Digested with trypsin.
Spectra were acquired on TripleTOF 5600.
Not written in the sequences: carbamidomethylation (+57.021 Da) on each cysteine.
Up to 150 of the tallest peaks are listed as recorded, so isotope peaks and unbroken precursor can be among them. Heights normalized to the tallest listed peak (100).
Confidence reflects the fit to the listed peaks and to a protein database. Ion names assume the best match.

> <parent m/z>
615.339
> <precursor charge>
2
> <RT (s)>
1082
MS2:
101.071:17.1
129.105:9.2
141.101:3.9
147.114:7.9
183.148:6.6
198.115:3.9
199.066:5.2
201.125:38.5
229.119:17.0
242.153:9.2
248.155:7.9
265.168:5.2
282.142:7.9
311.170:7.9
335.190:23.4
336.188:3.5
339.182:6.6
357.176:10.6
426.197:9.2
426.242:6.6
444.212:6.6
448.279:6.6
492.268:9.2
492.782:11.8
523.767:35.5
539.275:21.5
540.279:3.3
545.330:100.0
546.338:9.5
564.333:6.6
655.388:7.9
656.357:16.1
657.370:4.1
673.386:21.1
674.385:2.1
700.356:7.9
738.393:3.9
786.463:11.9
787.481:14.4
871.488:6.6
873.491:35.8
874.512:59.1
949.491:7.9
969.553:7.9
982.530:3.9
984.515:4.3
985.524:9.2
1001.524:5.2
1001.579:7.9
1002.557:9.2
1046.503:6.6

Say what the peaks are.
147.11 is y1 +K; 335.19 is y3 +ST; 448.28 is y4 +L; 545.33 is y5 +P; 673.39 is y6 +Q; 786.46 is y7 +L; 873.49 is y8 +S; 1001.58 is y9 +Q; 229.12 is b2 +DL; 357.18 is b3 +Q; 444.21 is b4 +S; 982.53 is b9; 655.39 is y6-H2O; 656.36 is y6-NH3; 426.20 is b4-H2O; 539.28 is b5-H2O; 201.13 is a2; 101.07 is imm Q; 540.28 is b5-H2O isotope; 674.39 is y6 isotope

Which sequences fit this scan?
- DLQSLQPLSTK, very strong, 99%

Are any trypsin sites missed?
No, none.